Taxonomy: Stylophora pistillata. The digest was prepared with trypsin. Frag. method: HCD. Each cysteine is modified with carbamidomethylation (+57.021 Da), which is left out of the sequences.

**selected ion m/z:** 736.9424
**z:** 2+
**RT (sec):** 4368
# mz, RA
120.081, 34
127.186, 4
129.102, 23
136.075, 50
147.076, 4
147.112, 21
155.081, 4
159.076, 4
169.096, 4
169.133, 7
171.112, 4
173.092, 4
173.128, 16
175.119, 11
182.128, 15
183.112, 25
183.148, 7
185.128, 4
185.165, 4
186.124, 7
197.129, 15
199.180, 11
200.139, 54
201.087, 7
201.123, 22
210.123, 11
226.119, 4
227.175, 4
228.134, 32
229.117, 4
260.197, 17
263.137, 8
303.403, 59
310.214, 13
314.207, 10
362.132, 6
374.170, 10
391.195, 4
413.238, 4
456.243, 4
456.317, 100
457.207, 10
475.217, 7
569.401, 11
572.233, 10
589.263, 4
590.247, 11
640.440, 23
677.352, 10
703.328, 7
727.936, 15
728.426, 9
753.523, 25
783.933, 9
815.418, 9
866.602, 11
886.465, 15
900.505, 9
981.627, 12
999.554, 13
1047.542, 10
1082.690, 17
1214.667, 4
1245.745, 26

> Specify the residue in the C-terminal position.
Lysine, symbol K.

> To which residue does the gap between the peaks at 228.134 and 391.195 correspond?
Subtraction gives 163.061, which matches the residue mass of tyrosine (Y) (163.063).

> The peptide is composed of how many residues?
A total of 13 residues.

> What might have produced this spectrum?
QVYTDLLAIPVIK
Posterior probability: 0.99

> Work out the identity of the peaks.
147.112 y1 +K
260.197 y2 +I
456.317 y4 +PV
569.401 y5 +I
640.440 y6 +A
753.523 y7 +L
866.602 y8 +L
981.627 y9 +D
1082.690 y10 +T
1245.745 y11 +Y
228.134 b2 +QV
391.195 b3 +Y
129.102 y1-H2O
210.123 b2-H2O
374.170 b3-NH3
475.217 b4-NH3
589.263 b5-H2O
590.247 b5-NH3
703.328 b6-NH3
815.418 b7-H2O
886.465 b8-H2O
999.554 b9-H2O
200.139 a2
727.936 parent-H2O^2+
728.426 parent-NH3^2+
169.133 int PV-CO
185.128 int LA
197.129 int PV
199.180 int LL-CO
201.123 int DL-CO
227.175 int LL
229.117 int DL
263.137 int VY
310.214 int IPV
413.238 int DLLA
136.075 imm. Y

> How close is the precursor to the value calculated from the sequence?
Since the calculated m/z is 736.9398, the error works out to +3.5 ppm.

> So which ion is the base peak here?
The signal at m/z 456.317 corresponds to y4, namely the last 4 residues (PVIK), charge 1+.

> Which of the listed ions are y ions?
y1, y2, y4, y5, y6, y7, y8, y9, y10 and y11.